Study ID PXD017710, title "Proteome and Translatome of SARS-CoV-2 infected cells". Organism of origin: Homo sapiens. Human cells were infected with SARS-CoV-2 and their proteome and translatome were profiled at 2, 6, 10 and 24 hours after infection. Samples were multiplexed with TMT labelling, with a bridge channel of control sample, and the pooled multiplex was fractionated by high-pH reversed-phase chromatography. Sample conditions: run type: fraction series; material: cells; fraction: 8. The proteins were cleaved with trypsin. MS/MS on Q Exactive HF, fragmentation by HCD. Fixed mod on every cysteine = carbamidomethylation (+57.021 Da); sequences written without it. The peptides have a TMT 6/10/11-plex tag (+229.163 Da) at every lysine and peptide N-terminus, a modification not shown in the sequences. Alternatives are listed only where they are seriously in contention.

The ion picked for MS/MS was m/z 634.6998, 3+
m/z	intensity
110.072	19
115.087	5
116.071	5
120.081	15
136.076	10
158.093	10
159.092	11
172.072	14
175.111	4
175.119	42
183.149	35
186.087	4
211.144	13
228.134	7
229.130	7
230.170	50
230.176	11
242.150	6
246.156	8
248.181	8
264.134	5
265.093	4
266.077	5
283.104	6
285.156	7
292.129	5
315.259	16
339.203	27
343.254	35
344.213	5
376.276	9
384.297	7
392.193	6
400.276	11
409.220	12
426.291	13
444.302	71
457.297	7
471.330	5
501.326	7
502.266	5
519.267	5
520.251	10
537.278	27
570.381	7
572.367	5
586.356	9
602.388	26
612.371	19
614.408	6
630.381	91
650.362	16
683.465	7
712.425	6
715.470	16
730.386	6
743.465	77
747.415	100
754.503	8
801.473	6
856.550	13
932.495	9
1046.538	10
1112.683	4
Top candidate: ITWLLNGQPIQYAR 99%
Modified residues: only the fixed ones
Formula: C86[13C]4H141N22[15N]O22
Matched intensity: 82%
Bonds covered: 12 of 13
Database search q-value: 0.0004
Taxon: Homo sapiens
Neutral mass: 1901.078 Da
Residues the ladder does not order: G7-Q8
Labelled peaks: [(136.08, "imm(Y)"), (158.09, "y1-17"), (159.09, "imm(W)"), (172.07, "internal-NG"), (175.12, "y1"), (183.15, "internal-PI-28"), (186.09, "internal-GQ"), (211.14, "internal-PI"), (228.13, "internal-LN"), (229.13, "y2-17"), (230.17, "tag ion"), (242.15, "internal-IQ"), (246.16, "y2"), (264.13, "internal-QY-28"), (285.16, "internal-LNG"), (292.13, "internal-QY"), (315.26, "a1"), (339.20, "internal-QPI"), (343.25, "b1"), (392.19, "y3-17"), (409.22, "y3"), (426.29, "b2-18"), (444.30, "b2"), (502.27, "internal-PIQY"), (519.27, "y4-18"), (520.25, "y4-17"), (537.28, "y4"), (602.39, "a3"), (612.37, "b3-18"), (630.38, "b3"), (650.36, "y5"), (715.47, "a4"), (730.39, "y6-17"), (743.47, "b4"), (747.42, "y6"), (856.55, "b5"), (932.50, "y8"), (1046.54, "y9")]